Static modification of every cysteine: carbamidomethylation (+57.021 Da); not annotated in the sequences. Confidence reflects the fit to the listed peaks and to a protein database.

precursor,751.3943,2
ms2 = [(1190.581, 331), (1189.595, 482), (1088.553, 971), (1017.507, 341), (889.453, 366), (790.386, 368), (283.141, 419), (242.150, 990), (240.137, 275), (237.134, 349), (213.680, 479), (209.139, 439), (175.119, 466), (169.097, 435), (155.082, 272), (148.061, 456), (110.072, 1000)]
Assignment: AGIATAQVNQELMR, very high
Mods: none
Precursor mass error: +1.5 ppm
Bonds covered: 7 of 13
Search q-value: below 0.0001
Observed mass: 1500.774 Da
Order not fixed by the main ion series: A1-I3, N9-M13
Ion assignments: y1 at 175.119, y6 at 790.386, y7 at 889.453, y8 at 1017.507, y9 at 1088.553, y10 at 1189.595, b3 at 242.150

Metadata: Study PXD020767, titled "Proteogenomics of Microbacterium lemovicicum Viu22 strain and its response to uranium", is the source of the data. Origin (species): Microbacterium sp. LEw-1055. Experimental condition: strain: Viu22. Digestion: trypsin. Spectra from Q Exactive HF.